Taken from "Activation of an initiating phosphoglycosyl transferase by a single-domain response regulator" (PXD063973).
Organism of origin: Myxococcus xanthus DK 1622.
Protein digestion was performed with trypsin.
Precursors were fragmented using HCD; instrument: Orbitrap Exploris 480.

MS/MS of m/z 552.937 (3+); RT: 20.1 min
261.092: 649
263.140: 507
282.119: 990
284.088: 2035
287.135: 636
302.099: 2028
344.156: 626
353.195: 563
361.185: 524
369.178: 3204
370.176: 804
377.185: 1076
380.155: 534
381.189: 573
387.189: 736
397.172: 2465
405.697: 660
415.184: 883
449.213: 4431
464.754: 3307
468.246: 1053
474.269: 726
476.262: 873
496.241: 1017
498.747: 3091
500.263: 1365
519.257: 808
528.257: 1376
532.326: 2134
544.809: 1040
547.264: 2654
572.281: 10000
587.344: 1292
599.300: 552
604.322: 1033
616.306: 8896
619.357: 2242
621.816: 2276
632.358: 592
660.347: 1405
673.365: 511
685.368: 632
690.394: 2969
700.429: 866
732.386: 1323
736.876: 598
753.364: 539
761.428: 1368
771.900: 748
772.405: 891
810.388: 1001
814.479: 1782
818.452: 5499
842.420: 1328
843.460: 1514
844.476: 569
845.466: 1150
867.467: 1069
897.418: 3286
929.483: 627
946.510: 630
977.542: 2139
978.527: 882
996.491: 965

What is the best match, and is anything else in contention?
EGDLVFVSGHPGGTER
Probability correct: 99%
Alternatives: n/a

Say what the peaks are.
282.119 is internal SGH; 284.088 is b3-18; 287.135 is y2-17; 302.099 is b3; 377.185 is y7(2+); 381.189 is internal VSGH; 387.189 is a4; 397.172 is b4-18; 405.697 is y8(2+); 415.184 is b4; 449.213 is y9(2+); 496.241 is b5-18; 498.747 is y10(2+); 519.257 is y5; 547.264 is precursor-17(3+); 572.281 is y11(2+); 616.306 is y6; 621.816 is y12(2+); 753.364 is y7; 810.388 is y8; 897.418 is y9; 996.491 is y10
Probable second peptide in the scan: KYNLLIGER/2 at m/z 553.32, with 361.185 is y3; 474.269 is y4; 814.479 is y7; 977.542 is y8